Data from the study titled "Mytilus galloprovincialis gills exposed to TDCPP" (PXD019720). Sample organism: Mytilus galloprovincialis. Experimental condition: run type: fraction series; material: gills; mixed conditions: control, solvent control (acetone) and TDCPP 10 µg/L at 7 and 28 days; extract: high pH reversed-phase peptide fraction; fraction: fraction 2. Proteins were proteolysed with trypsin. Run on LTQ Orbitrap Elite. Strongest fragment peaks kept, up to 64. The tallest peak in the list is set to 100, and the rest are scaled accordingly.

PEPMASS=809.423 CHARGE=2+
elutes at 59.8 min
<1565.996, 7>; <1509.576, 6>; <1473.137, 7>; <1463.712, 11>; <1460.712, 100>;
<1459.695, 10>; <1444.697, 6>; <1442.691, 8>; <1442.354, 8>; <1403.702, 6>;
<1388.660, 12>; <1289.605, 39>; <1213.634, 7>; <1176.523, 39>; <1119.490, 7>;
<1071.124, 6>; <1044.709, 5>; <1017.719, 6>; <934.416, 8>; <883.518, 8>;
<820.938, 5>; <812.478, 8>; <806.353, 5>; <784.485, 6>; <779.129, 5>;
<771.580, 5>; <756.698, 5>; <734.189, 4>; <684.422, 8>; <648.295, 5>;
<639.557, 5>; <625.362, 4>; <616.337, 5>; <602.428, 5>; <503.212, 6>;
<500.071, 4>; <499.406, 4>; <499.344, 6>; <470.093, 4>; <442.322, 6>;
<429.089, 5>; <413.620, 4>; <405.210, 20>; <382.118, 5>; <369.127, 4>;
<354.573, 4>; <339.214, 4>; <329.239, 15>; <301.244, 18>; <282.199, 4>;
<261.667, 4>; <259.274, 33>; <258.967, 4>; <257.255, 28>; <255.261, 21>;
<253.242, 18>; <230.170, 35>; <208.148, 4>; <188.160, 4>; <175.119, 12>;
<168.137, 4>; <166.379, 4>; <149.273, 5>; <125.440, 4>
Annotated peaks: {"y1 +R": 175.119, "y3 +TE": 405.210, "y5 +QD": 648.295, "y7 +AS": 806.353, "y8 +Q": 934.416, "y10 +GQ": 1119.490, "y11 +G": 1176.523, "y12 +L": 1289.605, "b1 +[+229.1629]-V": 329.239, "b2 +L": 442.322, "b3 +G": 499.344, "b5 +GQ": 684.422, "b6 +Q": 812.478, "b7 +A": 883.518, "b10 +SQD": 1213.634, "y4-NH3": 503.212, "a1": 301.244, "a6": 784.485, "intact tag": 230.170}
Top candidate: [+229.1629]-VLGGQQASQDTER (prob. 0.99)
Modifications: a TMT 6/10/11-plex tag on the N-terminus
Chemical formula: C63[13C]4H113N20[15N]O25
Monoisotopic mass: 1616.8321 Da
Intensity explained: 38%
Protein match: RRM domain-containing protein (MGAL_10B062529, A0A8B6EXY4)
Residues: 421-433
Taxon: Mytilus galloprovincialis
Measured neutral mass: 1616.831 Da